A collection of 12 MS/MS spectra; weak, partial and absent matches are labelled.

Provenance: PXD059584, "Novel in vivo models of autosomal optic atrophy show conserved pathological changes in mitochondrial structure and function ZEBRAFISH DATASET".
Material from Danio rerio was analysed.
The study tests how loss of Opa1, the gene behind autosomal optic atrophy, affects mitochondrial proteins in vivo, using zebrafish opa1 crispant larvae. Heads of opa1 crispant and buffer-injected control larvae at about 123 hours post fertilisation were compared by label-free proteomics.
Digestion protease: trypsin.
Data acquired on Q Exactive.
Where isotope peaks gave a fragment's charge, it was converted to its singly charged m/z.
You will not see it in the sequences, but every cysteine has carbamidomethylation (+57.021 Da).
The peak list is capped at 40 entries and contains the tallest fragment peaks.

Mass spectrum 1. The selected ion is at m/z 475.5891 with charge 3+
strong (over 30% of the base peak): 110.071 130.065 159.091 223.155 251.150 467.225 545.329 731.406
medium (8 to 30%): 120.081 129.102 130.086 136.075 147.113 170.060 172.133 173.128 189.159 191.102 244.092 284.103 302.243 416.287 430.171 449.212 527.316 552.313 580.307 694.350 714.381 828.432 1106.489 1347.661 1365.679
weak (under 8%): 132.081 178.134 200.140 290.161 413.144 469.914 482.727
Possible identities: unassigned

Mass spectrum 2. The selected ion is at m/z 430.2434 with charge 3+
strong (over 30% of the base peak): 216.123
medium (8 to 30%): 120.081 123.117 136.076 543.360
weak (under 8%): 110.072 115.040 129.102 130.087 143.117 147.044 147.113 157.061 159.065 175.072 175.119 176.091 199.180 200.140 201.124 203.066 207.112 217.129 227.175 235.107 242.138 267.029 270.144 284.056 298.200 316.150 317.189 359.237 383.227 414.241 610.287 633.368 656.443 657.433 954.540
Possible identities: no confident match

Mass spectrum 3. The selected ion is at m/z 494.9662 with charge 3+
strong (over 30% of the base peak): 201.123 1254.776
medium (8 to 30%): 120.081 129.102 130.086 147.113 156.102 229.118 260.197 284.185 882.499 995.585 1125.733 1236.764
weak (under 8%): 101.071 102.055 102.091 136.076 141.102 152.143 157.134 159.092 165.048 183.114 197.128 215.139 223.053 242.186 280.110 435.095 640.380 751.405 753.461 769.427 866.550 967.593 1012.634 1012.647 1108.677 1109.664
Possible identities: {"DIELQIRELILK": "leaning, 75%", "other": "doubtful, 25%"}
Fragment matches: {"101.07": "immonium Q", "102.06": "immonium E", "129.10": "y1-18", "130.09": "y1-17", "147.11": "y1", "201.12": "a2", "229.12": "b2", "242.19": "y2-18", "260.20": "y2", "1012.65": "y8", "1125.73": "y9", "1236.76": "y10-18", "1254.78": "y10"}

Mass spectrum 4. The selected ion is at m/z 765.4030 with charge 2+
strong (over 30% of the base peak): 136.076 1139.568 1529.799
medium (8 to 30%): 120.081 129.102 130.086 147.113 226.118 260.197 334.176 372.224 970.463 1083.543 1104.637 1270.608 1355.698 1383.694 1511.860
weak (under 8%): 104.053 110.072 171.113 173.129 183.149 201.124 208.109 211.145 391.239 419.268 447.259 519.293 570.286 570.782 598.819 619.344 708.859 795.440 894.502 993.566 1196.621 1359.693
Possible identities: no peptide assigned

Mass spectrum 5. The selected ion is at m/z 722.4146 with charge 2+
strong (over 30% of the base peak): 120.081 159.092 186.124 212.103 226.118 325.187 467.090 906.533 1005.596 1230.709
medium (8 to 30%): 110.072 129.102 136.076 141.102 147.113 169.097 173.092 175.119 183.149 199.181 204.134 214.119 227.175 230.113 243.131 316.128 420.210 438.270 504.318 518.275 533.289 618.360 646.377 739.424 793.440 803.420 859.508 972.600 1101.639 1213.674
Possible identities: {"ASALELLQNPFLK": "fairly confident, 95%"}
Species: Danio rerio
Fragment matches: {"120.08": "immonium F", "129.10": "y1-18", "147.11": "y1", "212.10": "b3-18", "230.11": "b3", "325.19": "b4-18", "504.32": "y4", "618.36": "y5", "859.51": "y7", "972.60": "y8", "1101.64": "y9"}
Probably co-isolated: NVPQVLFLITDGK [z=2] - y2 204.13, b2 214.12, y4 420.21, y6 646.38, y8 906.53, y9 1005.60, y11 1230.71

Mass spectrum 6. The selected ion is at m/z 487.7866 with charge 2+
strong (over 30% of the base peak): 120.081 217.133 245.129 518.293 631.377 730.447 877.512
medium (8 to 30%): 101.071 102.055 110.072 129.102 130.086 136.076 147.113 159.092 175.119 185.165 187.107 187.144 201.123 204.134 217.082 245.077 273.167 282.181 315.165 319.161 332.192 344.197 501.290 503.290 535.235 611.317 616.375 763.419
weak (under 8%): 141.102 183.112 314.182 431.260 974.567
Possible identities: no confident match

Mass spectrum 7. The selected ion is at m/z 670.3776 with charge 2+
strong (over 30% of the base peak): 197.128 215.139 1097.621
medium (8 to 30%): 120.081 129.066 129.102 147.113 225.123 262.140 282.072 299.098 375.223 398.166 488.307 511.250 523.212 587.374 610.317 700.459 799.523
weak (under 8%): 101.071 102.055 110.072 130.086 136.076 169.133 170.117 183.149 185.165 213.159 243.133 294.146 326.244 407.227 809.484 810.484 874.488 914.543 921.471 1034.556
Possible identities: {"(pyro)-QILSGQELLLDK": "fairly confident, 90%"}
Species: Danio rerio
Fragment matches: {"101.07": "immonium Q", "102.06": "immonium E", "129.10": "y1-18", "130.09": "y1-17", "147.11": "y1", "197.13": "a2", "225.12": "b2", "262.14": "y2", "375.22": "y3", "407.23": "b4-18", "488.31": "y4", "610.32": "b6", "1097.62": "y10-18"}

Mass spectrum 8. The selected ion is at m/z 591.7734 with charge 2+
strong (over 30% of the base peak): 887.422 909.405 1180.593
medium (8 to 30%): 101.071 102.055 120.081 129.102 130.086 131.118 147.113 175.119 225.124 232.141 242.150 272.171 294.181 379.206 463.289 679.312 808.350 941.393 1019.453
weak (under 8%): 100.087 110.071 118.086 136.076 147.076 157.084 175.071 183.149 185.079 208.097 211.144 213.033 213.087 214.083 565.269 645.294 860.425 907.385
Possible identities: {"QITESGGSM(ox)TR": "doubtful, 35%", "KGGGDECVFGR isolated at M+1": "doubtful, 5%", "other": "tentative, 60%"}
Different peptides fit this precursor.
Fragment matches, taking the likeliest candidate: {"101.07": "a1", "102.06": "immonium E", "175.12": "y1", "225.12": "b2-17", "242.15": "b2", "907.39": "b9", "941.39": "y9"}

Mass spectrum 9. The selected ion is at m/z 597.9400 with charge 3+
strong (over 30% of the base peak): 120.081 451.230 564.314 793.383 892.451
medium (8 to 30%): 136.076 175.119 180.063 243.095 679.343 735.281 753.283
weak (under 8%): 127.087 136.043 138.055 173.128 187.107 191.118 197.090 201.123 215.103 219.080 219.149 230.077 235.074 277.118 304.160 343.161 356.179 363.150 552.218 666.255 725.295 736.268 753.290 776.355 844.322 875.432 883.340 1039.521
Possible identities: unassigned

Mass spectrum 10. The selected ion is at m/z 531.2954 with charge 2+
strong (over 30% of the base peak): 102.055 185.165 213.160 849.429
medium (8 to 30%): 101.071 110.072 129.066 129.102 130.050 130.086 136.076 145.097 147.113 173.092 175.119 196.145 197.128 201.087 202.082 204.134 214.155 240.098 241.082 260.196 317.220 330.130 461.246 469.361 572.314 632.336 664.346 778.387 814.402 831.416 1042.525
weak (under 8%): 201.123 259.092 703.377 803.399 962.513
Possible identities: {"VIANSSTELK": "confident, 99%"}
Species: Danio rerio
Fragment matches: {"102.06": "immonium E", "129.10": "y1-18", "130.09": "y1-17", "147.11": "y1", "185.17": "a2", "202.08": "NS internal", "213.16": "b2", "260.20": "y2", "664.35": "y6", "778.39": "y7", "831.42": "y8-18", "849.43": "y8", "962.51": "y9"}

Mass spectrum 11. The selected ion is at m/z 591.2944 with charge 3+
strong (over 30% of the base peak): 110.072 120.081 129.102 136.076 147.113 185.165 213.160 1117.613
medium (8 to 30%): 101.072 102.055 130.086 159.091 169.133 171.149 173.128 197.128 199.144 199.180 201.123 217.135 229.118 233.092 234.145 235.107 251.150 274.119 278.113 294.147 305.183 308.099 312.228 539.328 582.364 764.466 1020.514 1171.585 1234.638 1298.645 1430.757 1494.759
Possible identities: {"YNPVGASELRDLYM(ox)K": "leaning, 80%", "other": "doubtful, 20%"}
Fragment matches: {"102.06": "immonium E", "129.10": "y1-18", "130.09": "y1-17", "136.08": "immonium Y", "147.11": "y1", "278.11": "b2", "294.15": "y2", "1234.64": "y11-64", "1298.65": "y11", "1430.76": "y13-64", "1494.76": "y13"}

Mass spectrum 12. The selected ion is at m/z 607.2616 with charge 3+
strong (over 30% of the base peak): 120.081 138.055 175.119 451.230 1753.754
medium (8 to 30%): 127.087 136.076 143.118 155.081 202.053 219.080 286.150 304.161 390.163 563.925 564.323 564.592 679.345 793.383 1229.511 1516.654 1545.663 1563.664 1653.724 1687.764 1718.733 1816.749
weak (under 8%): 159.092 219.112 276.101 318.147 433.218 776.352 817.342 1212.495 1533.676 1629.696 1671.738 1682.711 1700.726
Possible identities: unidentified